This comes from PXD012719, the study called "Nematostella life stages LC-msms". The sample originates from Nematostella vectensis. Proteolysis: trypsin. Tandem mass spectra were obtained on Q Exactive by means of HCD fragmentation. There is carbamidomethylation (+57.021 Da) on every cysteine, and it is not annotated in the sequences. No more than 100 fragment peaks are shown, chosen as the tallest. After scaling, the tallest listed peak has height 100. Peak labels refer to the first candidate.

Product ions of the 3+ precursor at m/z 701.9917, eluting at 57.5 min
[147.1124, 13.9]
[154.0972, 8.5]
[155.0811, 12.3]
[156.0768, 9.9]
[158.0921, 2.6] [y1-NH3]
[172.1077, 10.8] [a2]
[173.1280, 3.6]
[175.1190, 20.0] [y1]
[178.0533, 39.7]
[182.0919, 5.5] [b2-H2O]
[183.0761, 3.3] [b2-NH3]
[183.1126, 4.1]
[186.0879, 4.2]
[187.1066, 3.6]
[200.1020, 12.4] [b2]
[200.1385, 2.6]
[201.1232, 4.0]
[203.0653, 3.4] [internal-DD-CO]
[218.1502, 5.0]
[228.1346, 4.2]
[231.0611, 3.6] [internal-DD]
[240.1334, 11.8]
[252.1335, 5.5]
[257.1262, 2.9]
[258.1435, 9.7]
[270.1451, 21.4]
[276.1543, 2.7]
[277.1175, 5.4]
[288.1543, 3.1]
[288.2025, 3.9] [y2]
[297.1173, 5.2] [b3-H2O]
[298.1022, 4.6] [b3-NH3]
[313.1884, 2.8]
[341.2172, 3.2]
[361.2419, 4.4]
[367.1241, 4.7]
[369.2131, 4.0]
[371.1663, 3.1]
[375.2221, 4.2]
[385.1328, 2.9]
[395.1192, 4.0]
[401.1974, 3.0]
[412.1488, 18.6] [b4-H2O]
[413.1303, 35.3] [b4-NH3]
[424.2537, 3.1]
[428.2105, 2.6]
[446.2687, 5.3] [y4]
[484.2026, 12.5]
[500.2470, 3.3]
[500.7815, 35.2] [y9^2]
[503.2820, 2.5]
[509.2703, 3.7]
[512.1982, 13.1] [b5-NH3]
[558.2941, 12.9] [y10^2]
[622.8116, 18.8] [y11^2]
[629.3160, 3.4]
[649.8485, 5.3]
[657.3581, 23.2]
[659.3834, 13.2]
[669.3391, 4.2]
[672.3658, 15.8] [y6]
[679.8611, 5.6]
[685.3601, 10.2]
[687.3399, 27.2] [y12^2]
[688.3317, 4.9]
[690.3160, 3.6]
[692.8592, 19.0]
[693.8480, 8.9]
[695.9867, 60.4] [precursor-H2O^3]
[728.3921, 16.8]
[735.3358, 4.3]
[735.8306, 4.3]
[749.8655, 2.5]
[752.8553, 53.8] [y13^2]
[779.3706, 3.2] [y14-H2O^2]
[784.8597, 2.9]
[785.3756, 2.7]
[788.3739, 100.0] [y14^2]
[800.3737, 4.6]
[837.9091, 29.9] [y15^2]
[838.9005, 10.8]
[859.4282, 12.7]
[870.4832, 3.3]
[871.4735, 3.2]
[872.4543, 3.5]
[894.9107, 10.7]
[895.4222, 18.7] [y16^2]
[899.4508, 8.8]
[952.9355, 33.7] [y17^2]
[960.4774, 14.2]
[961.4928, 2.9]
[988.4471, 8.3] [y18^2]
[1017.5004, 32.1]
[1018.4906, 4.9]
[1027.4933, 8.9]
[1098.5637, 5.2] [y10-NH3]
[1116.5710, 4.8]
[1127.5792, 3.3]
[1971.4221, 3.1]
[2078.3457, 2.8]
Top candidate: QADDVAMEEDTARPEGTIR [almost certain, 99%]
Elemental formula: C84H138N26O35S; Precursor mass error: -0.3 ppm; Share of listed intensity explained: 53%; Cleavages seen: 14 of 18; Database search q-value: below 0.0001; Precursor neutral mass: 2102.953 Da; Stretches of unproven order: T11-R13, P14-E15, G16-T17
Looks chimeric with: VSTVGTMAPNVEAK, 2+, precursor 702.36. Ions: 147.1124 -> y1, 187.1066 -> b2, 218.1502 -> y2, 288.1543 -> b3, 657.3581 -> y6, 728.3921 -> y7, 859.4282 -> y8, 960.4774 -> y9, 1017.5004 -> y10, 1116.5710 -> y11